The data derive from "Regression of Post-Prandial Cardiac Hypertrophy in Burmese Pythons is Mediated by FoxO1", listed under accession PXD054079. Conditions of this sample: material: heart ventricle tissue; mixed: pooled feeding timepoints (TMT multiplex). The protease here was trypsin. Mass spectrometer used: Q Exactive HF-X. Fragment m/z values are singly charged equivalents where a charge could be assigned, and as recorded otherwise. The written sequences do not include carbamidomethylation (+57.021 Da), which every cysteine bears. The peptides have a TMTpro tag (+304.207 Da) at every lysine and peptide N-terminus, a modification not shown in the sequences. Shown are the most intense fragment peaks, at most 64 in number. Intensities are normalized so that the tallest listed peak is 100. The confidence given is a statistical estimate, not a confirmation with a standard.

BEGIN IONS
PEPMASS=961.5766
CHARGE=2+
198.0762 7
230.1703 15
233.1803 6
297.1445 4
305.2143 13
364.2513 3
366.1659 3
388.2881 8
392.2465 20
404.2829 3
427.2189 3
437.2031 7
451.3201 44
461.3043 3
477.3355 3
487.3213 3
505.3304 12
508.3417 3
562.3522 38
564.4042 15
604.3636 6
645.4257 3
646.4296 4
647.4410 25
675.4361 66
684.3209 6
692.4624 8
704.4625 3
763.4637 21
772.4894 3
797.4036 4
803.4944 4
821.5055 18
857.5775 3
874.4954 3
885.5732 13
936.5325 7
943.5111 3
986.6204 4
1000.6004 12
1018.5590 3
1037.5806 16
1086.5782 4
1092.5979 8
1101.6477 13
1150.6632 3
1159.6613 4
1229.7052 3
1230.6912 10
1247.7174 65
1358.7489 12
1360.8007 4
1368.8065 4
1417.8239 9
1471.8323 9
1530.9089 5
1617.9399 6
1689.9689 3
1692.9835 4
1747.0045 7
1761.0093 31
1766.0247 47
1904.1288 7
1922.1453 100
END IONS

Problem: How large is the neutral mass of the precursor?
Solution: 1921.139 Da. Working: subtract the proton mass 1.00728 from the m/z, then multiply by 2.

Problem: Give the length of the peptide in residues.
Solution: Peptide length = 12 residues.

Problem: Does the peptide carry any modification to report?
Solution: No modification to report.

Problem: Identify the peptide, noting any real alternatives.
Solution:
* SLGLPITDEQIK - 99%

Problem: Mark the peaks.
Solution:
| m/z | ion |
|---|---|
| 305.2143 | intact tag |
| 364.2513 | a1 |
| 392.2465 | b1 |
| 427.2189 | int(PITD) |
| 451.3201 | y1 |
| 477.3355 | a2 |
| 487.3213 | b2-H2O |
| 505.3304 | b2 |
| 562.3522 | b3 |
| 564.4042 | y2 |
| 647.4410 | a4 |
| 675.4361 | b4 |
| 684.3209 | int(PITDEQ) |
| 692.4624 | y3 |
| 772.4894 | b5 |
| 803.4944 | y4-H2O |
| 821.5055 | y4 |
| 857.5775 | a6 |
| 885.5732 | b6 |
| 936.5325 | y5 |
| 986.6204 | b7 |
| 1037.5806 | y6 |
| 1101.6477 | b8 |
| 1150.6632 | y7 |
| 1229.7052 | y8-H2O |
| 1230.6912 | b9 |
| 1247.7174 | y8 |
| 1358.7489 | b10 |
| 1360.8007 | y9 |
| 1417.8239 | y10 |
| 1471.8323 | b11 |
| 1530.9089 | y11 |
| 1922.1453 | parent |

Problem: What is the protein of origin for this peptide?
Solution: Adenylosuccinate lyase (ADSL, A0A9F2N4Y3), residues 55 to 66.

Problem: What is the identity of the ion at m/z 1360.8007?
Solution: The peak at m/z 1360.8007 belongs to y9, i.e. the last 9 residues (LPITDEQIK), charge 1+.

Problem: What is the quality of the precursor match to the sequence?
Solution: The theoretical value, m/z 961.5763, yields a relative error of +0.3 ppm.